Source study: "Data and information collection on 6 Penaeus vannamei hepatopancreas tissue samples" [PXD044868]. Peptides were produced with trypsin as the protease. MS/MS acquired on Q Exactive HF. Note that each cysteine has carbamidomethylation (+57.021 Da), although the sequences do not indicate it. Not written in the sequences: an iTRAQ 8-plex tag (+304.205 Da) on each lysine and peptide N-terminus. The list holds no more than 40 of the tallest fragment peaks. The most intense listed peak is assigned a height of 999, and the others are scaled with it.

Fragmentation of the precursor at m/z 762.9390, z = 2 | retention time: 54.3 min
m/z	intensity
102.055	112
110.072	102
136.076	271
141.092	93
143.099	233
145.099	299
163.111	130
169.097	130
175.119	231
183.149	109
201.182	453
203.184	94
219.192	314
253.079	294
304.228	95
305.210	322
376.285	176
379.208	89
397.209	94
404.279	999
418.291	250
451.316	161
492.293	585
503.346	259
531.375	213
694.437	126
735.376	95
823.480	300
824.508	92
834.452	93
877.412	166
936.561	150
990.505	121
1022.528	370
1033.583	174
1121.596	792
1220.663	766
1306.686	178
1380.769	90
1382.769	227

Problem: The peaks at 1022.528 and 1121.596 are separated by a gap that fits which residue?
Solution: The spacing comes out at 99.068. That corresponds to valine (V), residue mass 99.068.

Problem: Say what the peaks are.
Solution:
ion	m/z
y1	175.119
a1	376.285
y3	379.208
b1	404.279
y4	492.293
b2	503.346
y6	735.376
y7	834.452
y9	1022.528
b7	1033.583
y10	1121.596

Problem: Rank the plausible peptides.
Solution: VVSTVQDIFGR - 0.99

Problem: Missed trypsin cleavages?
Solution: No, none.